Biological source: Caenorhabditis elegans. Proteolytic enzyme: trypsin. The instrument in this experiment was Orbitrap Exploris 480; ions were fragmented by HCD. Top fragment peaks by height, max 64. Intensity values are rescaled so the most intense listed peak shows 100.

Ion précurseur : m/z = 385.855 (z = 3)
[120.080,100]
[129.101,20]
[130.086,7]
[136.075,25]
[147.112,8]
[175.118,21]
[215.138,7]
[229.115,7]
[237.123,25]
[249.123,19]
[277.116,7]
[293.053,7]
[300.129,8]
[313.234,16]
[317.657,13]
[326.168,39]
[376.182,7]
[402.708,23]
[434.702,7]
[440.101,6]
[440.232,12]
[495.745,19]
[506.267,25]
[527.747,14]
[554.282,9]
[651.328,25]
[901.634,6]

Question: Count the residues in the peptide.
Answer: 9 residues long.

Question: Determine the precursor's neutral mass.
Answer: 1154.543 Da, i.e. (m/z − 1.00728) × 3.

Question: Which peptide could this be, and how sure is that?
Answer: FEIDPNHQR
Certainty: confident, 98%

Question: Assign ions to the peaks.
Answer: 120.080 is immonium F, 175.118 is y1, 229.115 is internal ID, 249.123 is a2, 277.116 is b2, 317.657 is y5-NH3 2+, 326.168 is y5 2+, 440.232 is y3, 495.745 is y8-H2O 2+, 554.282 is y4, 651.328 is y5

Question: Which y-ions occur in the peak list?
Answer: y1, y3, y4 and y5.

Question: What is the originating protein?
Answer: Mediator of RNA polymerase II transcription subunit 15 (mdt-15, Q21955), residues 667 to 675.

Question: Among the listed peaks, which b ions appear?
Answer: b2.